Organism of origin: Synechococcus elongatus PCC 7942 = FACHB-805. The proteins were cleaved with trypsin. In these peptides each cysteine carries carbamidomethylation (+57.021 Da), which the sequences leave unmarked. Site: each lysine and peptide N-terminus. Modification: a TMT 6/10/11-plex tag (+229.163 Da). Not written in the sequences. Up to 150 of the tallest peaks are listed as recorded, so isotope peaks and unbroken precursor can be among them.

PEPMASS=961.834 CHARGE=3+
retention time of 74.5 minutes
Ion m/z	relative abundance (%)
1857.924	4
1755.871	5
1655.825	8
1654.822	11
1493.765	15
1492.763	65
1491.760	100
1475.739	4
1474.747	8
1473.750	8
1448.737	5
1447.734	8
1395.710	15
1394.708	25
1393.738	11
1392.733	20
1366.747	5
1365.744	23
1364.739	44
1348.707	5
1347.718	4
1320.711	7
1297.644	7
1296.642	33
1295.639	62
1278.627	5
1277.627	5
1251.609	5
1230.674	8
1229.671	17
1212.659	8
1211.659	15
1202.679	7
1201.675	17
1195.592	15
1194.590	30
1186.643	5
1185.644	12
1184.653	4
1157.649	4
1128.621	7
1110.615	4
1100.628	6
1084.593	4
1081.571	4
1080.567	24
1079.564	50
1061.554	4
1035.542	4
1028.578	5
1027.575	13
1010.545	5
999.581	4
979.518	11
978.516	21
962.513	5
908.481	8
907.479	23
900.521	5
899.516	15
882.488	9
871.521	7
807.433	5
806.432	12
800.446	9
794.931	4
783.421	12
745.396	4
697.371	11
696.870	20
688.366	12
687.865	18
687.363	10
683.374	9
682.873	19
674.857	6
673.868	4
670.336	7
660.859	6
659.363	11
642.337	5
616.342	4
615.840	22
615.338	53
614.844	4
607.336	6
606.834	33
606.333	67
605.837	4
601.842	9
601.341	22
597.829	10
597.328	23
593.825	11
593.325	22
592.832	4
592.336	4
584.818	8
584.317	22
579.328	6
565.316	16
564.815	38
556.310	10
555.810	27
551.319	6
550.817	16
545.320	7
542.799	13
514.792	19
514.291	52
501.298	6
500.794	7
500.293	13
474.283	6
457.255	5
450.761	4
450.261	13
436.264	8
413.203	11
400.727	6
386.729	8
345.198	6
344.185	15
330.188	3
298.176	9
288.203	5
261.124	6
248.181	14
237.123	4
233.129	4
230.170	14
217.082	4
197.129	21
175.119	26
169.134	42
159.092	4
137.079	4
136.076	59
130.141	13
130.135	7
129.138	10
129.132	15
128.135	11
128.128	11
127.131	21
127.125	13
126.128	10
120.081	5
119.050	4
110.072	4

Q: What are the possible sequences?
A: DRGEIVQTTYPVTDTATFNAWLR (confidence 0.99)

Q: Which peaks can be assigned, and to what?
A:
ion	m/z
imm F	120.081
reporter ion	126.128
reporter ion	127.125
reporter ion	127.131
reporter ion	128.128
reporter ion	128.135
reporter ion	129.132
reporter ion	129.138
reporter ion	130.135
reporter ion	130.141
imm Y	136.076
imm Y 13C	137.079
imm W	159.092
int. PV-CO	169.134
y1	175.119
int. PV	197.129
int. TD	217.082
whole tag	230.170
int. YP-CO	233.129
int. YP	261.124
y2	288.203
int. PVT	298.176
y5²⁺	330.188
b4²⁺	344.185
b1	345.198
b5²⁺	400.727
int. PVTD	413.203
b6²⁺	450.261
b6²⁺ 13C	450.761
y3-NH3	457.255
y3	474.283
b7²⁺	514.291
b7²⁺ 13C	514.792
y4	545.320
b8-H2O²⁺	555.810
b8-H2O²⁺ 13C	556.310
b8²⁺	564.815
b8²⁺ 13C	565.316
b9-H2O²⁺	606.333
b9-H2O²⁺ 13C	606.834
b9-H2O²⁺ 13C2	607.336
b9²⁺	615.338
b9²⁺ 13C	615.840
b9²⁺ 13C2	616.342
y5-NH3	642.337
y5	659.363
b4-NH3	670.336
b4	687.363
b10-H2O²⁺	687.865
b10-H2O²⁺ 13C	688.366
b10²⁺	696.870
b10²⁺ 13C	697.371
b11²⁺	745.396
b5-NH3	783.421
b12²⁺	794.931
b5	800.446
y6	806.432
y6 13C	807.433
a6	871.521
b6-NH3	882.488
b6	899.516
b6 13C	900.521
y7	907.479
y7 13C	908.481
y8	978.516
y8 13C	979.518
a7	999.581
b7-NH3	1010.545
b7	1027.575
b7 13C	1028.578
y9-H2O	1061.554
y9	1079.564
y9 13C	1080.567
y9 13C2	1081.571
a8	1100.628
b8-H2O	1110.615
b8	1128.621
y10	1194.590
y10 13C	1195.592
a9	1201.675
a9 13C	1202.679
b9-H2O	1211.659
b9-H2O 13C	1212.659
b9	1229.671
b9 13C	1230.674
y11-H2O	1277.627
y11-H2O 13C	1278.627
y11	1295.639
y11 13C	1296.642
y11 13C2	1297.644
a10	1364.739
a10 13C	1365.744
a10 13C2	1366.747
b10	1392.733
b10 13C	1393.738
y12	1394.708
y12 13C	1395.710
y13-H2O	1473.750
y13-H2O 13C	1474.747
y13-H2O 13C2	1475.739
y13	1491.760
y13 13C	1492.763
y13 13C2	1493.765
y14	1654.822
y14 13C	1655.825
y15	1755.871